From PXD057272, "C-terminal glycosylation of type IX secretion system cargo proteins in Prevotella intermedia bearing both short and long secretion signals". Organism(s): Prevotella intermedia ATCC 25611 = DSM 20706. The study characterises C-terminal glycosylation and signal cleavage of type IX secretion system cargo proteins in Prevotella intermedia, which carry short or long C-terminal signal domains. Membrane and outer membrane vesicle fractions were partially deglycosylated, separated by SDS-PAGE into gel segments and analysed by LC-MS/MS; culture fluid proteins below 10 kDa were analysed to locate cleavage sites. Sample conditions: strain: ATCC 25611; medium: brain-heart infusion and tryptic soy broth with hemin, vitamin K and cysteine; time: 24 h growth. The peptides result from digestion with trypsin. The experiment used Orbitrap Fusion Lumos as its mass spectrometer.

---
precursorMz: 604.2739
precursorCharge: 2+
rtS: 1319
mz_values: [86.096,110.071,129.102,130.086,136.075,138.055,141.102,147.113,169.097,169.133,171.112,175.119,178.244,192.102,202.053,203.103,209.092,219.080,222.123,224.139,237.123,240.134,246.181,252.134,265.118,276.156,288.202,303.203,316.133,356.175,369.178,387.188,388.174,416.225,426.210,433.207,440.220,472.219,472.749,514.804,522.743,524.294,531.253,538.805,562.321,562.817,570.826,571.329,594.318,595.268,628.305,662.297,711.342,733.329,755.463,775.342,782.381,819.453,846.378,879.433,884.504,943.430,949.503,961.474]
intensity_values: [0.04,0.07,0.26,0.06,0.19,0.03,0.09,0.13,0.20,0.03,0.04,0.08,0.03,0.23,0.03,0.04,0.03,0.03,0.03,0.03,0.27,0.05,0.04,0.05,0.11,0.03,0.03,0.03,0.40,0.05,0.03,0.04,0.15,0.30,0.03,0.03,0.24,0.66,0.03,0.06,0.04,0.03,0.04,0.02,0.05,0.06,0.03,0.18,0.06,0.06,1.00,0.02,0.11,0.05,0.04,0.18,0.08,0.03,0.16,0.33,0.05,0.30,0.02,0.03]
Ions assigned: {"203.103": "y2 +PS", "416.225": "y4 +GR", "531.253": "y5 +D", "628.305": "y6 +P", "775.342": "y7 +M(ox)", "388.174": "y7^2", "846.378": "y8 +A", "943.430": "y9 +P", "472.219": "y9^2", "522.743": "y10^2 +T", "265.118": "b2 +YT", "433.207": "b4 +PA", "711.342": "y7-CH4SO", "356.175": "y7-CH4SO^2", "782.381": "y8-CH4SO", "879.433": "y9-CH4SO", "440.220": "y9-CH4SO^2", "237.123": "a2", "595.268": "prec-H2O^2", "141.102": "internal-PA-CO", "169.097": "internal-PA", "219.080": "internal-AM(ox)", "316.133": "internal-PAM(ox)", "426.210": "internal-PDGR", "136.075": "imm Y"}
Likeliest peptide: YTPAM(ox)PDGRPS - almost certain
Mods: oxidation on M5 | Calculated monoisotopic mass: 1206.5339 Da | Precursor mass error: -0.6 ppm | Bonds covered: 8 of 10 | Measured neutral mass: 1206.533 Da | Specificity: one end was not made by the enzyme